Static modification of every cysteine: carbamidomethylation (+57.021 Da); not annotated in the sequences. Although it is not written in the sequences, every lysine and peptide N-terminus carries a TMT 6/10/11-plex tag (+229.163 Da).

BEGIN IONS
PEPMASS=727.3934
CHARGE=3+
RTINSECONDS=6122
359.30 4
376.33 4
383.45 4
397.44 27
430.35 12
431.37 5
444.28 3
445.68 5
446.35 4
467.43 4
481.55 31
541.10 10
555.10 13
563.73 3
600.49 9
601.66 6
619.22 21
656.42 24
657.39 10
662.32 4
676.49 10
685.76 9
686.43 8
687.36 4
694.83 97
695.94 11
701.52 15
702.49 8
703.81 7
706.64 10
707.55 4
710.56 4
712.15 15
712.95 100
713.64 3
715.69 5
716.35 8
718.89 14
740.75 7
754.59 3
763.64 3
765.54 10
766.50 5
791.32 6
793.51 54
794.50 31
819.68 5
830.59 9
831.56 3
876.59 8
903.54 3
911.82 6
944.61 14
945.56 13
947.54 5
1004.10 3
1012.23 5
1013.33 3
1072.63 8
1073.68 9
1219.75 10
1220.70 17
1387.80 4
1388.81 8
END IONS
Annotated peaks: y3 (359.30), y6 (600.49), y7 (701.52), y8 (830.59), y9 (944.61), y10 (1072.63), y11 (1219.75), y13 (1387.80), y13²⁺ (694.83), b4 (656.42), b5 (793.51), b5²⁺ (397.44), b7²⁺ (481.55), b8²⁺ (555.10), b9²⁺ (619.22), b13²⁺ (819.68), a5 (765.54), y4 or b2 (430.35), b4+i (657.39), y7+i (702.49), b5+i (794.50), y8+i (831.56)
Proposed sequence: SLPEHPAFQNETGIAALR
Certainty: confident, 99%
Molecular formula: C94[13C]4H155N26[15N]O29
Calculated mass: 2179.1589 Da
Mass error: -0.2 ppm
Matched intensity: 54%
Cleavages seen: 10 of 17
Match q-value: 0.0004
Source protein: TBC1 domain family member 8 (TBC1D8, O95759)
Protein's organism: Homo sapiens
Order taken from the database: S1-E4, P6-A7, I14-A15, A16-R18

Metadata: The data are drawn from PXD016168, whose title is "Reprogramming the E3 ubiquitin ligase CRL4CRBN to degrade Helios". Species of origin: Homo sapiens. Sample conditions: run type: fraction series; strain: Jurkat; material: cells; health: T-cell acute lymphoblastic leukemia cell line; time: 4 hours; tmt channels: vehicle (DMSO) x3, ALV1 1 µM, ALV2 1 µM; fraction: 22. Protease for the digest: trypsin. Mass spectrometer Orbitrap Fusion Lumos, fragmentation CID. MS2 resolution: low (0.5 m/z tolerance).